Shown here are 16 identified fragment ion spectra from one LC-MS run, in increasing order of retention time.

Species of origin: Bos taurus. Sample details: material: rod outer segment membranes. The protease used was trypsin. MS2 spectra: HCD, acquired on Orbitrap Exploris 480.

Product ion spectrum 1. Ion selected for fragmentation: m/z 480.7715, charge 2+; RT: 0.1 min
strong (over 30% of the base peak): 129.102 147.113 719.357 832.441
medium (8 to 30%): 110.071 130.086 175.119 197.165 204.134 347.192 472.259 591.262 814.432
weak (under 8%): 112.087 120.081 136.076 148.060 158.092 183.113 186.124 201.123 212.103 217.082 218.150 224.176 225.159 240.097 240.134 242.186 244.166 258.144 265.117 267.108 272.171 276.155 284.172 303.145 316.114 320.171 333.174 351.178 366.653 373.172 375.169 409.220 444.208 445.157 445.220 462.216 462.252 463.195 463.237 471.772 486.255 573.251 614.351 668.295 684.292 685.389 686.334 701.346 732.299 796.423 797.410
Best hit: KLKEDAEK
Assignment confidence: 99%
Alternatives: none
Interpreted peaks: 147.11 [y(1)] | 276.16 [y(2)] | 347.19 [y(3)] | 462.22 [y(4)] | 591.26 [y(5)] | 719.36 [y(6)] | 832.44 [y(7)] | 242.19 [b(2)] | 614.35 [b(5)] | 685.39 [b(6)] | 814.43 [b(7)] | 129.10 [y(1)-H2O] | 130.09 [y(1)-NH3] | 258.14 [y(2)-H2O] | 444.21 [y(4)-H2O] | 573.25 [y(5)-H2O] | 701.35 [y(6)-H2O] | 351.18 [y(6)-H2O++] | 224.18 [b(2)-H2O] | 225.16 [b(2)-NH3] | 796.42 [b(7)-H2O] | 797.41 [b(7)-NH3] | 472.26 [prec-NH3++] | 316.11 [internal-EDA] | 373.17 [internal-KED] | 445.16 [internal-EDAE] | 486.26 [internal-LKED]

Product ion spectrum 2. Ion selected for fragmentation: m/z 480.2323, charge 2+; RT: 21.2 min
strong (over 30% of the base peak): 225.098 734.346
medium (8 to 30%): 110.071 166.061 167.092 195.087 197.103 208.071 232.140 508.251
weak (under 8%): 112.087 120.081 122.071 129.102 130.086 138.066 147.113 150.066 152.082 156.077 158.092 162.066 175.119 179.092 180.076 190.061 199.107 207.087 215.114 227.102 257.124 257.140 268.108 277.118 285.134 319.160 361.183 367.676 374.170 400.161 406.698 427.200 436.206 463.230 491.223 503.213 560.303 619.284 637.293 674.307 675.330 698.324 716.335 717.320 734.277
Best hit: FHDLQGDK
Assignment confidence: 90%
Alternatives: none
Interpreted peaks: 147.11 [y(1)] | 319.16 [y(3)] | 560.30 [y(5)] | 675.33 [y(6)] | 406.70 [y(7)++] | 285.13 [b(2)] | 400.16 [b(3)] | 257.12 [b(4)++] | 698.32 [b(6)] | 129.10 [y(1)-H2O] | 130.09 [y(1)-NH3] | 257.14 [a(2)] | 110.07 [imm. H] | 120.08 [imm. F]

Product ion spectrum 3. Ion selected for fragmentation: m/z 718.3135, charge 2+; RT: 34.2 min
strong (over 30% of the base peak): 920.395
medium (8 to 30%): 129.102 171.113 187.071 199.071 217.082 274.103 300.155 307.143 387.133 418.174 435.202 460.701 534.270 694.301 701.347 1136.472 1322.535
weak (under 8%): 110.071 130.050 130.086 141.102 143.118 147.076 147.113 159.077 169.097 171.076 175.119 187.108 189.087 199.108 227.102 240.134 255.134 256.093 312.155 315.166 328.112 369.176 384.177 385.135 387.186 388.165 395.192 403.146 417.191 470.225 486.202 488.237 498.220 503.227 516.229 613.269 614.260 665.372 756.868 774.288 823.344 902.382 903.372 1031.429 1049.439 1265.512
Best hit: LGESEPEC[Carbamidomethyl]VQC[Carbamidomethyl]K
Assignment confidence: 99%
Alternatives: none
Interpreted peaks: 147.11 [y(1)] | 307.14 [y(2)] | 435.20 [y(3)] | 534.27 [y(4)] | 694.30 [y(5)] | 823.34 [y(6)] | 920.40 [y(7)] | 460.70 [y(7)++] | 1049.44 [y(8)] | 1136.47 [y(9)] | 1265.51 [y(10)] | 1322.54 [y(11)] | 171.11 [b(2)] | 300.16 [b(3)] | 387.19 [b(4)] | 516.23 [b(5)] | 129.10 [y(1)-H2O] | 130.09 [y(1)-NH3] | 417.19 [y(3)-H2O] | 418.17 [y(3)-NH3] | 902.38 [y(7)-H2O] | 903.37 [y(7)-NH3] | 1031.43 [y(8)-H2O] | 369.18 [b(4)-H2O] | 498.22 [b(5)-H2O] | 143.12 [a(2)] | 488.24 [a(5)] | 159.08 [internal-GE-CO] | 187.07 [internal-GE] | 189.09 [internal-ES-CO] | 199.07 [internal-ES-H2O] | 199.11 [internal-EP-CO] | 217.08 [internal-ES] | 227.10 [internal-EP] | 256.09 [internal-GES-H2O] | 274.10 [internal-GES] | 387.13 [internal-PEC[Carbamidomethyl]] | 388.17 [internal-C[Carbamidomethyl]VQ] | 403.15 [internal-GESE] | 486.20 [internal-PEC[Carbamidomethyl]V] | 614.26 [internal-PEC[Carbamidomethyl]VQ] | 774.29 [internal-PEC[Carbamidomethyl]VQC[Carbamidomethyl]]

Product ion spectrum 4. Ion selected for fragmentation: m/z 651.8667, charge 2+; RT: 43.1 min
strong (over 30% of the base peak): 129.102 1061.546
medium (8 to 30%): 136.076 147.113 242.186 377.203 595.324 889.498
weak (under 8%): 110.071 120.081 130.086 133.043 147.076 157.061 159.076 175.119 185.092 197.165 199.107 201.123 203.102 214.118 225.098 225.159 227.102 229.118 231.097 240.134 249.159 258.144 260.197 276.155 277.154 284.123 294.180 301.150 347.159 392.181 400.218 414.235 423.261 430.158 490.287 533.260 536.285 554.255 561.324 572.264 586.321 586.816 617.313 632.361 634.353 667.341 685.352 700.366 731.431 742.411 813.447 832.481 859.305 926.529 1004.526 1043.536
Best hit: LKGDGTVAAITEK
Assignment confidence: 99%
Alternatives: none
Interpreted peaks: 147.11 [y(1)] | 276.16 [y(2)] | 377.20 [y(3)] | 490.29 [y(4)] | 561.32 [y(5)] | 632.36 [y(6)] | 731.43 [y(7)] | 832.48 [y(8)] | 889.50 [y(9)] | 1004.53 [y(10)] | 1061.55 [y(11)] | 595.32 [y(12)++] | 242.19 [b(2)] | 414.24 [b(4)] | 742.41 [b(8)] | 813.45 [b(9)] | 926.53 [b(10)] | 129.10 [y(1)-H2O] | 130.09 [y(1)-NH3] | 258.14 [y(2)-H2O] | 1043.54 [y(11)-H2O] | 586.32 [y(12)-H2O++] | 586.82 [y(12)-NH3++] | 225.16 [b(2)-NH3] | 159.08 [internal-GT] | 201.12 [internal-TV] | 203.10 [internal-TE-CO] | 231.10 [internal-TE] | 301.15 [internal-KGD]

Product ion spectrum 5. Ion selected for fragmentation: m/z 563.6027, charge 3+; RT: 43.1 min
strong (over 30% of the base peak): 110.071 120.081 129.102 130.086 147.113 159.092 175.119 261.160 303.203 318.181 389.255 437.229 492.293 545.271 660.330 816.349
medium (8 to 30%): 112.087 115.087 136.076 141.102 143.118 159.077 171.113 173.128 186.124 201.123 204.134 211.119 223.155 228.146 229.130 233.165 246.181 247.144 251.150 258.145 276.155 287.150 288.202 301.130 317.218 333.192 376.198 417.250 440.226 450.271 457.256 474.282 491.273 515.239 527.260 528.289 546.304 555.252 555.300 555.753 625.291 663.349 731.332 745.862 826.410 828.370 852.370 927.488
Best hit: ARPDSSSDGRPAWMR
Assignment confidence: 90%
Alternatives: none
Interpreted peaks: 175.12 [y(1)] | 660.33 [y(5)] | 437.23 [y(7)++] | 625.29 [y(11)++] | 731.33 [y(13)++] | 228.15 [b(2)] | 440.23 [b(4)] | 527.26 [b(5)] | 816.35 [b(8)] | 515.24 [b(10)++] | 211.12 [b(2)-NH3] | 555.25 [b(11)-NH3++] | 112.09 [imm. R-NH3] | 159.09 [imm. W] | 555.75 [b(11)-NH3++ 13C]

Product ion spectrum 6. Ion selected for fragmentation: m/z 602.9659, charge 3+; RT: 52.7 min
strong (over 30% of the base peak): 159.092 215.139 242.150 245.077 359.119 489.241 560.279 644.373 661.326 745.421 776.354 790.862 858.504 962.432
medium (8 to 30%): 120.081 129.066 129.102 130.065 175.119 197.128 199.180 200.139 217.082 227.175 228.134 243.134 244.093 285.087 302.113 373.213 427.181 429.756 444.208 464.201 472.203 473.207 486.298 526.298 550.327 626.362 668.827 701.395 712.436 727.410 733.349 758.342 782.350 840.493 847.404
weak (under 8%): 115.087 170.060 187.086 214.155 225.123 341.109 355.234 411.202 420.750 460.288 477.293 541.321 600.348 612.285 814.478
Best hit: LLDELQLRHHC[Carbamidomethyl]C[Carbamidomethyl]GR
Assignment confidence: 90%
Alternatives: none
Interpreted peaks: 175.12 [y(1)] | 612.29 [y(9)++] | 668.83 [y(10)++] | 733.35 [y(11)++] | 790.86 [y(12)++] | 847.40 [y(13)++] | 227.18 [b(2)] | 782.35 [y(12)-NH3++] | 199.18 [a(2)]

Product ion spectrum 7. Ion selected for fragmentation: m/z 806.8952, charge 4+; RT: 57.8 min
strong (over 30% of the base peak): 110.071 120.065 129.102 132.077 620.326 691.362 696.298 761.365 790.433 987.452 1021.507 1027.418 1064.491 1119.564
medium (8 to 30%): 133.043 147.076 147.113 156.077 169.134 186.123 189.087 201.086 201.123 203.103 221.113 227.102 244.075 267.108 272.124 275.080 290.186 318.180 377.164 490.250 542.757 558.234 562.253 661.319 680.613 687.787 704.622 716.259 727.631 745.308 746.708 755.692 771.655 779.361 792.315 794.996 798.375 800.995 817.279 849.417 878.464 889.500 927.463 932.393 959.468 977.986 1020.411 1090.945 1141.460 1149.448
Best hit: YRPENTPEPVSTGVGHYGGEHAVVAPTSSTK
Assignment confidence: 90%
Alternatives: none
Interpreted peaks: 147.11 [y(1)] | 620.33 [y(6)] | 691.36 [y(7)] | 790.43 [y(8)] | 889.50 [y(9)] | 849.42 [y(17)++] | 927.46 [y(19)++] | 977.99 [y(20)++] | 1021.51 [y(21)++] | 1119.56 [y(23)++] | 746.71 [y(23)+++] | 761.37 [b(6)] | 987.45 [b(8)] | 542.76 [b(9)++] | 1064.49 [b(20)++] | 779.36 [b(22)+++] | 129.10 [y(1)-H2O] | 203.10 [y(4)-NH3++] | 189.09 [internal-ST] | 227.10 [internal-PE] | 267.11 [internal-EH] | 110.07 [imm. H]

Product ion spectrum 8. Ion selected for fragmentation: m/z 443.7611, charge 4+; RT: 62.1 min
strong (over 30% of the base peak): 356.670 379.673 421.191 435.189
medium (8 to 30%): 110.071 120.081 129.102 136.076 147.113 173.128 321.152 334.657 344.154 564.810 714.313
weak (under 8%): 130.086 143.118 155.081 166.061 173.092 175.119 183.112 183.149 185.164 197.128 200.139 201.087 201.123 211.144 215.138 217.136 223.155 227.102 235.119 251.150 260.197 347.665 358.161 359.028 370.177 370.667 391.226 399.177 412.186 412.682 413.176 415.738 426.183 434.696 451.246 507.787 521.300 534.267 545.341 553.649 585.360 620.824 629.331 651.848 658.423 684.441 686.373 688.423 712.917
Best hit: LPHLGKHEKFPEVLK
Assignment confidence: 90%
Alternatives: none
Interpreted peaks: 147.11 [y(1)] | 260.20 [y(2)] | 585.36 [y(5)] | 712.92 [y(12)++] | 521.30 [y(13)+++] | 391.23 [y(13)++++] | 553.65 [y(14)+++] | 211.14 [b(2)] | 129.10 [y(1)-H2O] | 130.09 [y(1)-NH3] | 183.15 [a(2)] | 110.07 [imm. H] | 120.08 [imm. F]

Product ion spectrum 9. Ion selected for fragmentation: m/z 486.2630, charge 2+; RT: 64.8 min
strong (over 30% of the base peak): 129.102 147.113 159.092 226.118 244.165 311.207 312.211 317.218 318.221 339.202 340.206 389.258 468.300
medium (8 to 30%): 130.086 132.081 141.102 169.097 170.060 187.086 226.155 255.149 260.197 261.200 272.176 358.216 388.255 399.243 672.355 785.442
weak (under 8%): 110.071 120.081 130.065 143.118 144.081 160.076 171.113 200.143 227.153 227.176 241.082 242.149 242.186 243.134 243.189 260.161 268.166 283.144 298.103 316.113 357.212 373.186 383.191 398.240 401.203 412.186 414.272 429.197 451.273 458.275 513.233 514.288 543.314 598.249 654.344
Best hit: WIEEGIPK
Assignment confidence: 99%
Alternatives: none
Interpreted peaks: 147.11 [y(1)] | 244.17 [y(2)] | 414.27 [y(4)] | 543.31 [y(5)] | 672.36 [y(6)] | 785.44 [y(7)] | 129.10 [y(1)-H2O] | 130.09 [y(1)-NH3] | 226.16 [y(2)-H2O] | 654.34 [y(6)-H2O] | 272.18 [a(2)] | 159.09 [imm. W]

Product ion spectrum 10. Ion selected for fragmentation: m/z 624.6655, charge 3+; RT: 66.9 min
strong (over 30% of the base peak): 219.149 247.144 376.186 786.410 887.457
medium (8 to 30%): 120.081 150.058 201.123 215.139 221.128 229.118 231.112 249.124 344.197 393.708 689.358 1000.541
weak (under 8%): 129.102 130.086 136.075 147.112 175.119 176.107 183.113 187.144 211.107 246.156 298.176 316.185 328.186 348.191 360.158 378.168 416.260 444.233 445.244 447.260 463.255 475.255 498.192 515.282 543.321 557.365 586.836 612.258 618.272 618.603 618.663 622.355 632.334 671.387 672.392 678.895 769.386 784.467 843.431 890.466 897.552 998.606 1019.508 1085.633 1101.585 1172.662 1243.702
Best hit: QGDTNLASSTILRPGVDK
Assignment confidence: 90%
Alternatives: none
Interpreted peaks: 147.11 [y(1)] | 515.28 [y(5)] | 671.39 [y(6)] | 784.47 [y(7)] | 897.55 [y(8)] | 998.61 [y(9)] | 1085.63 [y(10)] | 543.32 [y(10)++] | 1172.66 [y(11)] | 586.84 [y(11)++] | 1243.70 [y(12)] | 622.36 [y(12)++] | 678.90 [y(13)++] | 129.10 [y(1)-H2O] | 130.09 [y(1)-NH3] | 498.19 [b(5)-H2O] | 612.26 [b(6)-NH3] | 618.66 [prec-H2O+++]

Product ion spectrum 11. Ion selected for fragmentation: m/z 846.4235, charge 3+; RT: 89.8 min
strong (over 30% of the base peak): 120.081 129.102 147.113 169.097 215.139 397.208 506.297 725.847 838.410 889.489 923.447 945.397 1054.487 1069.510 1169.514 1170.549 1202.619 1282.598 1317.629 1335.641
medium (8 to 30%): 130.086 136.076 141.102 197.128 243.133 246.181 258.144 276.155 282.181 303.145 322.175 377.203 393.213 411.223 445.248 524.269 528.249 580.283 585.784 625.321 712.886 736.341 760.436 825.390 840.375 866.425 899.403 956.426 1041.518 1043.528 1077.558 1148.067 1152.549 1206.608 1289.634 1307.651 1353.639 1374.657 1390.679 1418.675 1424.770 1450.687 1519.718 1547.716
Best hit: LRETLFSTEEEPSEPLVQNYR
Assignment confidence: 90%
Alternatives: none
Interpreted peaks: 580.28 [y(4)] | 889.49 [y(7)] | 445.25 [y(7)++] | 1202.62 [y(10)] | 760.44 [b(6)] | 1077.56 [b(9)] | 1206.61 [b(10)] | 1335.64 [b(11)] | 1519.72 [b(13)] | 1043.53 [b(18)++] | 1317.63 [b(11)-H2O] | 1307.65 [a(11)] | 120.08 [imm. F] | 136.08 [imm. Y]
Probable co-eluting peptide: YRWTEYGLTFTEK (2+, m/z 847.41): 147.11 [y(1)] | 276.16 [y(2)] | 377.20 [y(3)] | 524.27 [y(4)] | 625.32 [y(5)] | 736.34 [b(5)] | 899.40 [b(6)] | 956.43 [b(7)] | 1069.51 [b(8)] | 1374.66 [y(11)] | 1418.68 [b(11)] | 1547.72 [b(12)]

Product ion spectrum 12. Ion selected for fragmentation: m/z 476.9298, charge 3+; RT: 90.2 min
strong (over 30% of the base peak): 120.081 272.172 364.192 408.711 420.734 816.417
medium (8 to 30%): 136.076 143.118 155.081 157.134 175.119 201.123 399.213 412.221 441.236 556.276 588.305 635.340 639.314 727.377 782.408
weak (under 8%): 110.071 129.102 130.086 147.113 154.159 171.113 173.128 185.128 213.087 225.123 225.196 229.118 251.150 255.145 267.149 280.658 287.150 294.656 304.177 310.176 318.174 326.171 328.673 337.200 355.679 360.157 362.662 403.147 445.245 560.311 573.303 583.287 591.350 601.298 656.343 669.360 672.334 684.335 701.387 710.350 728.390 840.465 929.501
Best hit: FRHFLDIIDPR
Assignment confidence: 99%
Alternatives: none
Interpreted peaks: 175.12 [y(1)] | 272.17 [y(2)] | 728.39 [y(6)] | 304.18 [b(2)] | 441.24 [b(3)] | 588.31 [b(4)] | 294.66 [b(4)++] | 701.39 [b(5)] | 816.42 [b(6)] | 408.71 [b(6)++] | 929.50 [b(7)] | 255.15 [y(2)-NH3] | 287.15 [b(2)-NH3] | 560.31 [a(4)] | 201.12 [internal-LD-CO] | 213.09 [internal-DP] | 229.12 [internal-LD] | 326.17 [internal-IDP] | 110.07 [imm. H] | 120.08 [imm. F]

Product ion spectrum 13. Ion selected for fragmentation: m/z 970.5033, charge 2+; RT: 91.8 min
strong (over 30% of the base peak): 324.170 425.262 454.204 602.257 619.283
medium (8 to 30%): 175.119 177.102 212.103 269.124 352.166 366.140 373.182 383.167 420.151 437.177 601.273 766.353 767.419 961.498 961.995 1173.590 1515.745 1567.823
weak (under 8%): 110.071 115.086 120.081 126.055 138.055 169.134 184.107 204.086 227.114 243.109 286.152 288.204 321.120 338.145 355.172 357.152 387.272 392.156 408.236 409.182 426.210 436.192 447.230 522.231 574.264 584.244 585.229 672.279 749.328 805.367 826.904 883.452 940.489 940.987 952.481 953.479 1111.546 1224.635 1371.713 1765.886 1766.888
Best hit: [Acetyl]-SSRPVFLSAADVQDHLR
Assignment confidence: 98%
Alternatives: none
Interpreted peaks: 175.12 [y(1)] | 288.20 [y(2)] | 425.26 [y(3)] | 767.42 [y(6)] | 953.48 [y(8)] | 1111.55 [y(10)] | 1224.64 [y(11)] | 1371.71 [y(12)] | 1567.82 [y(14)] | 373.18 [b(3)] | 1173.59 [b(11)] | 1515.75 [b(14)] | 826.90 [b(15)++] | 1765.89 [b(16)] | 883.45 [b(16)++] | 408.24 [y(3)-NH3] | 355.17 [b(3)-H2O] | 961.50 [prec-H2O++] | 962.00 [prec-NH3++] | 110.07 [imm. H] | 120.08 [imm. F] | 1766.89 [b(16) 13C]

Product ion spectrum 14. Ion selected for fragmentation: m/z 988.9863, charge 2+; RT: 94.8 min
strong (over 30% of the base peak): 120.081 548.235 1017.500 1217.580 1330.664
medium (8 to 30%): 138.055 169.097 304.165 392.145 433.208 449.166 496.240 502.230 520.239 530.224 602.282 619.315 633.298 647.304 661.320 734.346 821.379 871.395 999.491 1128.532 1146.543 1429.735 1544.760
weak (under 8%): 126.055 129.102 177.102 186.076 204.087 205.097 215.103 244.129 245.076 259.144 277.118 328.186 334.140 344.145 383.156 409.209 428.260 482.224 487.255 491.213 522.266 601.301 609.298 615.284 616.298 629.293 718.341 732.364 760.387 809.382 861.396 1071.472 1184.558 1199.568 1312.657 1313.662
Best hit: VGFEDVIAEPVSTHSFDK
Assignment confidence: 99%
Alternatives: none
Interpreted peaks: 409.21 [y(3)] | 496.24 [y(4)] | 633.30 [y(5)] | 734.35 [y(6)] | 821.38 [y(7)] | 1017.50 [y(9)] | 1146.54 [y(10)] | 1217.58 [y(11)] | 609.30 [y(11)++] | 1330.66 [y(12)] | 1429.74 [y(13)] | 1544.76 [y(14)] | 304.17 [b(3)] | 433.21 [b(4)] | 548.24 [b(5)] | 647.30 [b(6)] | 760.39 [b(7)] | 244.13 [y(2)-H2O] | 615.28 [y(5)-H2O] | 999.49 [y(9)-H2O] | 1128.53 [y(10)-H2O] | 1199.57 [y(11)-H2O] | 1312.66 [y(12)-H2O] | 530.22 [b(5)-H2O] | 629.29 [b(6)-H2O] | 732.36 [b(14)-H2O++] | 129.10 [a(2)] | 520.24 [a(5)] | 177.10 [internal-GF-CO] | 205.10 [internal-GF] | 215.10 [internal-DV] | 245.08 [internal-ED] | 277.12 [internal-FE] | 328.19 [internal-DVI] | 334.14 [internal-GFE] | 344.15 [internal-EDV] | 392.15 [internal-FED] | 449.17 [internal-GFED] | 491.21 [internal-FEDV] | 522.27 [internal-PVSTH] | 120.08 [imm. F] | 1313.66 [y(12)-H2O 13C]

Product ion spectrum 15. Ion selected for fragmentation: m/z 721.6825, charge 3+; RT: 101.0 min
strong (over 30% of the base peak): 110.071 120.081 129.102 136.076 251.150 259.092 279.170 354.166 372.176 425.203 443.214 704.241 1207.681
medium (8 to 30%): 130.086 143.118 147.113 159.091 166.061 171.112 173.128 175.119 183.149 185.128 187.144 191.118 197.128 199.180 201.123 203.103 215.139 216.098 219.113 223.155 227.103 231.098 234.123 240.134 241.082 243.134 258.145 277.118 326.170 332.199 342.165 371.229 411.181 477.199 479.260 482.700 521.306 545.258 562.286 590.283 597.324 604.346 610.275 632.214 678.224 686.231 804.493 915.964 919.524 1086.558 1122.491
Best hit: IHC[Carbamidomethyl]LEGTHEFFEAIGFQK
Assignment confidence: 90%
Alternatives: none
Interpreted peaks: 147.11 [y(1)] | 479.26 [y(4)] | 240.13 [y(4)++] | 332.20 [y(6)++] | 1086.56 [y(9)] | 251.15 [b(2)] | 411.18 [b(3)] | 129.10 [y(1)-H2O] | 130.09 [y(1)-NH3] | 258.15 [y(2)-NH3] | 223.16 [a(2)] | 110.07 [imm. H] | 120.08 [imm. F]

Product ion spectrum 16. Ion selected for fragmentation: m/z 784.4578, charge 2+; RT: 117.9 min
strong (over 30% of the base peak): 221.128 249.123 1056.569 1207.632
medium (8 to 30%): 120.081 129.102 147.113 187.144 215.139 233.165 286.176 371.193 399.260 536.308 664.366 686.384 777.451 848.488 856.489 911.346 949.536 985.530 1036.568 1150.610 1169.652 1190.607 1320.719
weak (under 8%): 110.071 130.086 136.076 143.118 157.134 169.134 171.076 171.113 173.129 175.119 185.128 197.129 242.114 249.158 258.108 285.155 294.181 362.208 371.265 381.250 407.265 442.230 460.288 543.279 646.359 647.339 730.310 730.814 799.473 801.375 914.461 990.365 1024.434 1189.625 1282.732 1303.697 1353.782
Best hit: TIAIIAEGIPEALTR
Assignment confidence: 99%
Alternatives: none
Interpreted peaks: 175.12 [y(1)] | 460.29 [y(4)] | 686.38 [y(6)] | 799.47 [y(7)] | 856.49 [y(8)] | 985.53 [y(9)] | 1056.57 [y(10)] | 1169.65 [y(11)] | 1282.73 [y(12)] | 1353.78 [y(13)] | 215.14 [b(2)] | 286.18 [b(3)] | 399.26 [b(4)] | 197.13 [b(2)-H2O] | 381.25 [b(4)-H2O] | 187.14 [a(2)] | 371.27 [a(4)] | 258.11 [internal-AEG] | 371.19 [internal-IAEG]